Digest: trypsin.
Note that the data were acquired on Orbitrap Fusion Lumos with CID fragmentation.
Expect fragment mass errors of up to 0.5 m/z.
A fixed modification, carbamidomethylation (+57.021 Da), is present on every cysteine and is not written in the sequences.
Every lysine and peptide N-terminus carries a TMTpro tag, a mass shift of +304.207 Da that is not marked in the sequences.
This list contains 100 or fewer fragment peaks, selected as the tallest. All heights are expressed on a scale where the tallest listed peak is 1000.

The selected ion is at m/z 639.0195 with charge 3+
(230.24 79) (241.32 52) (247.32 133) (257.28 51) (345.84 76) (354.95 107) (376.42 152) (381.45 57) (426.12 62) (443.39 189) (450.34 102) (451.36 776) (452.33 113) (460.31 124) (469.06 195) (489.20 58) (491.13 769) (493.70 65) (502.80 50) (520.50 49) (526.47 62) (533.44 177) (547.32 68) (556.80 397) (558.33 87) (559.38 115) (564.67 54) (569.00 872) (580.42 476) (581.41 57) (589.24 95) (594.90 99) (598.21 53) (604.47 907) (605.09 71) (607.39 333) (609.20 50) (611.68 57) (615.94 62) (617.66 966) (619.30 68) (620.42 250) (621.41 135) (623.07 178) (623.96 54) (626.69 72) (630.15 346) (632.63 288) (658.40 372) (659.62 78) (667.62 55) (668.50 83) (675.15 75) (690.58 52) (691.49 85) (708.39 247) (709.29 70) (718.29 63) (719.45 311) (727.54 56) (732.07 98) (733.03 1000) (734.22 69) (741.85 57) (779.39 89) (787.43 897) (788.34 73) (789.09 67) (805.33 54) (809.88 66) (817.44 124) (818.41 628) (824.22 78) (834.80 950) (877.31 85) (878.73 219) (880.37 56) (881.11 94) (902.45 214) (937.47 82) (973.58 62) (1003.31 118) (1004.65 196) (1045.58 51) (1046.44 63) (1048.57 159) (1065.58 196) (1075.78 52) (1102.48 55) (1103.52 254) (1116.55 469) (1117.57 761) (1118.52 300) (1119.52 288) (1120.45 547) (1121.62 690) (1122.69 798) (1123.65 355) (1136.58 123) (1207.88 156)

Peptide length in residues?
The peptide has 11 residues.

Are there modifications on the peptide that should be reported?
None.

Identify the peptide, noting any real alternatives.
ENFELQAAQEK (prob. 99%)

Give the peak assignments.
b10²⁺: 733.03
b8²⁺: 604.47
b7²⁺: 569.00
y1: 451.36
y2: 580.42
y3: 708.39
b6: 1065.58
b6²⁺: 533.44
b5-H2O²⁺: 460.31
b7: 1136.58
y1 13C: 452.33
y3²⁺: 354.95
y4: 779.39
y3-NH3: 691.49
b9²⁺: 668.50
b5: 937.47
y3 13C: 709.29
y2 13C: 581.41

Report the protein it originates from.
Ankyrin repeat domain-containing protein 17 (ANKRD17, O75179), residues 1508 to 1518.